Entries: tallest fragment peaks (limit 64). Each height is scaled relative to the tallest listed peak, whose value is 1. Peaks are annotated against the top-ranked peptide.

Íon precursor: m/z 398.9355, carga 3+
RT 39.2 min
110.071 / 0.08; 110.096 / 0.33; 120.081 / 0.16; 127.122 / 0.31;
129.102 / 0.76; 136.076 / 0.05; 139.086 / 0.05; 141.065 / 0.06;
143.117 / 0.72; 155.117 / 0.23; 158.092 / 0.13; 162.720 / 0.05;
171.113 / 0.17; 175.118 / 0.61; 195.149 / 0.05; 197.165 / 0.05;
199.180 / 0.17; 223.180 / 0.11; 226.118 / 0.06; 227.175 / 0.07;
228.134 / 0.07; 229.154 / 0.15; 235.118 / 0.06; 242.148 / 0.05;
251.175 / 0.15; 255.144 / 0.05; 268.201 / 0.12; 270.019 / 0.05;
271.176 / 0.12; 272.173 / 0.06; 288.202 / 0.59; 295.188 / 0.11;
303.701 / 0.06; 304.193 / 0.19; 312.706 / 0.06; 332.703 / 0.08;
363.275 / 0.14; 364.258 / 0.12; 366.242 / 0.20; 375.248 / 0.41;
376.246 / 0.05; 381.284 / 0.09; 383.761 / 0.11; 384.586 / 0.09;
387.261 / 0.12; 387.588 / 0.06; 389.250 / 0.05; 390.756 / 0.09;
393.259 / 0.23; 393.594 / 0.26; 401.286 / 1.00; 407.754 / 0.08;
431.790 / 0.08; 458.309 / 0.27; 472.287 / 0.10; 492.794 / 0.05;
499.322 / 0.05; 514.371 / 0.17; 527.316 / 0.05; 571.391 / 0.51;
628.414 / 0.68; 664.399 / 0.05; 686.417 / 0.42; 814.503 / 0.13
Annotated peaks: 175.118 -> y(1); 288.202 -> y(2); 401.286 -> y(3); 514.371 -> y(4); 571.391 -> y(5); 686.417 -> y(6); 155.117 -> b(1); 268.201 -> b(2); 381.284 -> b(3); 312.706 -> b(5)^2; 158.092 -> y(1)-17; 271.176 -> y(2)-17; 251.175 -> b(2)-17; 363.275 -> b(3)-18; 364.258 -> b(3)-17; 303.701 -> b(5)-18^2; 304.193 -> b(5)-17^2; 664.399 -> b(6)-17; 332.703 -> b(6)-17^2; 127.122 -> a(1); 393.259 -> parent-17^3; 143.117 -> GL-28 internal; 171.113 -> GL internal; 199.180 -> LI-28 internal; 227.175 -> LI internal; 393.594 -> parent-17^3 isotope
Proposed sequence: (+26)-KLIKDGLIIR (0.90)
PTMs: an acetaldehyde adduct on the N-terminus
Calculated monoisotopic mass: 1193.7860 Da
Precursor error: -1.1 ppm
Matched intensity: 57%
Protein match: Large ribosomal subunit protein eL19 (RPL19, P84098)
Position in protein: 43-52

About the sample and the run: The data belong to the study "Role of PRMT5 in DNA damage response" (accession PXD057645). Sample origin: Homo sapiens. The digesting enzyme was trypsin. Acquired on Orbitrap Exploris 240 with HCD.